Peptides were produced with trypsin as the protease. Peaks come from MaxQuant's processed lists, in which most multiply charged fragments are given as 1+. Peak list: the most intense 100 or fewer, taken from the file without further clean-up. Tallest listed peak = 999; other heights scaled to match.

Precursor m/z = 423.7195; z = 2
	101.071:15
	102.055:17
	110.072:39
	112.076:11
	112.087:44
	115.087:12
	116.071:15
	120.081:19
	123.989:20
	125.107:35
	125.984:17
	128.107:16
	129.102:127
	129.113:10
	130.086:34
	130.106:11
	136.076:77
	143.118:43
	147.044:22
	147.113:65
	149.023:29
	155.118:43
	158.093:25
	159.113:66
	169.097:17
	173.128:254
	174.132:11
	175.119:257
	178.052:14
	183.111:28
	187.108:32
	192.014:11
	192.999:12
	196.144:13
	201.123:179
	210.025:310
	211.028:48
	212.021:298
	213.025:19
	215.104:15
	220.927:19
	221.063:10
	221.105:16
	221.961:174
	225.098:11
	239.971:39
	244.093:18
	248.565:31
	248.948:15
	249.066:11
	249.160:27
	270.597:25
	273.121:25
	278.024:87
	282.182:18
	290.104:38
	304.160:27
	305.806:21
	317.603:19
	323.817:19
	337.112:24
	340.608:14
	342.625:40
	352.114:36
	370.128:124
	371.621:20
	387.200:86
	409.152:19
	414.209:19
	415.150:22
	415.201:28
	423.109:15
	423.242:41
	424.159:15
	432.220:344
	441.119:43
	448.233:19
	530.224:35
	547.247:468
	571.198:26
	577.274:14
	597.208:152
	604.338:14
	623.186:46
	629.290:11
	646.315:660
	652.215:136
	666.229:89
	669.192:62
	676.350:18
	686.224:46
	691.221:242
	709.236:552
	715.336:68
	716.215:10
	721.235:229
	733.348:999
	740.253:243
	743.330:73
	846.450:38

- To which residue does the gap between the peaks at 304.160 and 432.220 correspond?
  The gap is 128.060, which matches glutamine (Q), residue mass 128.059.

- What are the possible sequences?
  {"LSVDQER": "99%"}

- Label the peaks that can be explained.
  175.119 y1 +R
304.160 y2 +E
432.220 y3 +Q
547.247 y4 +D
646.315 y5 +V
733.348 y6 +S
201.123 b2 +LS
158.093 y1-NH3
414.209 y3-H2O
530.224 y4-NH3
629.290 y5-NH3
715.336 y6-H2O
183.111 b2-H2O
282.182 b3-H2O
173.128 a2
159.113 internal SV-CO
169.097 internal SV-H2O
187.108 internal SV
215.104 internal VD
244.093 internal DQ
101.071 immonium Q
102.055 immonium E
112.087 immonium R-NH3
129.113 immonium R
174.132 a2 M+1

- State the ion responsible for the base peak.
  The annotation at m/z 733.348 is y6, which stands for the last 6 residues (SVDQER), charge 1+.

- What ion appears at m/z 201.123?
  The signal at m/z 201.123 corresponds to b2, namely the first 2 residues (LS), charge 1+.

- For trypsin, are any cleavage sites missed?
  No site was missed.

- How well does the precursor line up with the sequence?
  The m/z should be 423.7194 in theory, so the error is +0.2 ppm.